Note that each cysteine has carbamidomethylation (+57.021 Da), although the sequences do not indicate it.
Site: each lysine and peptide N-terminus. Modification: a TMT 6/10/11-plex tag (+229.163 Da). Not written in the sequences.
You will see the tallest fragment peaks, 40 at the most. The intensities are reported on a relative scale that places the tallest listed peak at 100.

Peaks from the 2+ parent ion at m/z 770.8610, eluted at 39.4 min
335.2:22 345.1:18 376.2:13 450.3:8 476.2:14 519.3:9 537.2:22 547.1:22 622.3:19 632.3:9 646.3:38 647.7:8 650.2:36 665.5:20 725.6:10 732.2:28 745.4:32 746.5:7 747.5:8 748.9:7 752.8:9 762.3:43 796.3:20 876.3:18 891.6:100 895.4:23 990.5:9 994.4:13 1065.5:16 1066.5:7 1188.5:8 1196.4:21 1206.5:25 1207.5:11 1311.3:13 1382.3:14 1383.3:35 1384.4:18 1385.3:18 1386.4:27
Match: DMAVVMNSECR, 99%
Cleavages seen: 8 of 10
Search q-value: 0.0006
Ions assigned: 335.2: y2, 345.1: b1, 476.2: b2, 519.3: a3, 547.1: b3, 646.3: b4, 745.4: b5, 746.5: b5+i, 796.3: y6, 876.3: b6, 895.4: y7, 990.5: b7, 994.4: y8, 1065.5: y9, 1066.5: y9+i, 1188.5: b9-H2O, 1196.4: y10, 1206.5: b9, 1207.5: b9+i

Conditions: Species listed for the study: Homo sapiens and Mus musculus. Experimental condition: material: hippocampus; tmt channels: Ubqln2 knockout and wild type littermates mixed; method: TMT10-plex SPS-MS3, Orbitrap Fusion; fraction: 2. Protease used: trypsin. The data were collected using CID fragmentation. Expect fragment mass errors of up to 0.5 m/z.